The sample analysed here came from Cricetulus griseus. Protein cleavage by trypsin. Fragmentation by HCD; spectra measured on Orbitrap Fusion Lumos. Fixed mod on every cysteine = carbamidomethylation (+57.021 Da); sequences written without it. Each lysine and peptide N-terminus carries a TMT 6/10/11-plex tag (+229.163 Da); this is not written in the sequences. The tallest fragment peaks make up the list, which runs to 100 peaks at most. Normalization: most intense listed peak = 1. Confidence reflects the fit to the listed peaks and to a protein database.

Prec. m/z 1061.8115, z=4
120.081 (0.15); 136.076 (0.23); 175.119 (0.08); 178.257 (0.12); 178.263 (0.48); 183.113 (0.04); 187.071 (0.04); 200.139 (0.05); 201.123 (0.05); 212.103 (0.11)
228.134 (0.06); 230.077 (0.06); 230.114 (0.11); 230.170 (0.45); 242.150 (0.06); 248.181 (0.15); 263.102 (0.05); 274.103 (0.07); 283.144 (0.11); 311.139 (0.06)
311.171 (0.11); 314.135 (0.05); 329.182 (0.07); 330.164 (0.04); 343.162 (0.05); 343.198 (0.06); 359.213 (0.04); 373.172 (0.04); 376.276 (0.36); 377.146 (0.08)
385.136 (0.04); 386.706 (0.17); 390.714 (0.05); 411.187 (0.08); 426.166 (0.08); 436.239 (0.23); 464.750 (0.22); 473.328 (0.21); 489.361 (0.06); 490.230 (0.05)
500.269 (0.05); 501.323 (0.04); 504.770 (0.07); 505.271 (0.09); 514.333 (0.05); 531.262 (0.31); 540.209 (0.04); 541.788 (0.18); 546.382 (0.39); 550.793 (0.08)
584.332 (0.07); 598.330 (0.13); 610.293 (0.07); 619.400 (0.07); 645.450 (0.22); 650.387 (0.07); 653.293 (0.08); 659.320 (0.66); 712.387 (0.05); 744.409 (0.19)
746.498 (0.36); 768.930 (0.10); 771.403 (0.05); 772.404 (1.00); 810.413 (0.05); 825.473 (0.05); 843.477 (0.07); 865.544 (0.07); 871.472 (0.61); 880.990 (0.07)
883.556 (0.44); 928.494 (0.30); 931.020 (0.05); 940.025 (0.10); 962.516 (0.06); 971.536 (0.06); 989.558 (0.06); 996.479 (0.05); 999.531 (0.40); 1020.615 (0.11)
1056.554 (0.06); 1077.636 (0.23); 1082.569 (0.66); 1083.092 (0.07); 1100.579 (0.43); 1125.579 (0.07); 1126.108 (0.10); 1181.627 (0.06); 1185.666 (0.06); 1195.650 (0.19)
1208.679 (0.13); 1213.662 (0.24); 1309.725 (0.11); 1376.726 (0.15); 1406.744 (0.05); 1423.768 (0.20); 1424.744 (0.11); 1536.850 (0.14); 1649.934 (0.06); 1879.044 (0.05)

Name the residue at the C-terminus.
It is lysine (K).

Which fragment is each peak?
b5 = 772.404; y27+++ = 1082.569; b4 = 659.320; b6 = 871.472; cleaved tag = 230.170; y6 = 883.556; b9 = 1100.579; b8 = 999.531; y3 = 546.382; y1 = 376.276; y5 = 746.498; b3 = 531.262; b7 = 928.494; b10 = 1213.662; imm Y = 136.076; y8 = 1077.636; y4 = 645.450; y11 = 1423.768; a5 = 744.409; b10-H2O = 1195.650; imm F = 120.081; b11 = 1376.726; y12 = 1536.850; y9 = 1208.679; internal TQ-H2O = 212.103; internal TQ = 230.114; internal LQS-H2O = 311.171; y7 = 1020.615; internal YF-CO = 283.144; y10 = 1309.725; y15++ = 940.025; y19++ = 1126.108; y12++ = 768.930; internal YFD = 426.166; internal FDN = 377.146; y6-H2O = 865.544; y14-NH3++ = 880.990; a6 = 843.477; internal SGE = 274.103; internal LQS = 329.182; y16++ = 989.558; internal DN = 230.077; internal QI = 242.150; internal YF = 311.139; y20-NH3++ = 1181.627; a10 = 1185.666; y13 = 1649.934; y2 = 489.361; a8 = 971.536; internal TQL = 343.198; internal NL = 228.134; internal FD = 263.102; y13++ = 825.473; internal VT = 201.123; internal NL-CO = 200.139; y11-NH3 = 1406.744; y15 = 1879.044; internal DNL = 343.162; internal FDNL = 490.230; y11++ = 712.387; y15-H2O++ = 931.020; internal GE = 187.071; b1 = 359.213; internal SGEV = 373.172; internal YFDN = 540.209; internal VT-H2O = 183.113; internal EVT = 330.164

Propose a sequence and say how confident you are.
EGDQIVGATIYFDNLQSGEVTQLLNTMGHHTVGLK (high)

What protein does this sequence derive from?
Neuroblast differentiation-associated protein AHNAK isoform X20 (Ahnak, A0A9J7GVT0), residues 52 to 86 (not unique: other genes encoding it, 1).